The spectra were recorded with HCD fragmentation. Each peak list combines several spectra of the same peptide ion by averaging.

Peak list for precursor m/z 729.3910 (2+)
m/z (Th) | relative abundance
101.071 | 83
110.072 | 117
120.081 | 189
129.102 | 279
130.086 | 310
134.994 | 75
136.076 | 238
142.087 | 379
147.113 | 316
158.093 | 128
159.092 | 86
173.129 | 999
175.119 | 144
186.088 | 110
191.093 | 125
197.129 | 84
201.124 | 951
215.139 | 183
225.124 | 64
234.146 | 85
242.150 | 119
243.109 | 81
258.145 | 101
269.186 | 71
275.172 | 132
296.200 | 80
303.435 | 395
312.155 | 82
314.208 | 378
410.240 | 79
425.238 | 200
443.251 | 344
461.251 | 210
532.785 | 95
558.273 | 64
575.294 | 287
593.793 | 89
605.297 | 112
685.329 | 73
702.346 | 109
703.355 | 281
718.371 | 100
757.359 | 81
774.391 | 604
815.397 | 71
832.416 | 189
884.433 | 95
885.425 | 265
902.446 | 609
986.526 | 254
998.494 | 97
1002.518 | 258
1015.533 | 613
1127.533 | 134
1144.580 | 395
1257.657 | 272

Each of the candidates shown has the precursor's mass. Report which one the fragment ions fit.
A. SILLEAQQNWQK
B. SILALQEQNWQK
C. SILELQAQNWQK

Choice C, SILELQAQNWQK. A count of matched b and y ions gives 10 for A, 10 for B and 13 for C.

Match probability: 0.99
Peak labels: 101.071 imm(Q), 129.102 y1-H2O, 130.086 y1-NH3, 147.113 y1, 159.092 imm(W), 173.129 a2, 201.124 b2, 242.150 int LQ, 243.109 int QN, 258.145 y2-NH3, 275.172 y2, 296.200 b3-H2O, 314.208 b3, 425.238 b4-H2O, 443.251 b4, 461.251 y3, 558.273 y4-NH3, 575.294 y4, 703.355 y5, 757.359 y6-NH3, 774.391 y6, 885.425 y7-NH3, 902.446 y7, 1015.533 y8, 1144.580 y9, 1257.657 y10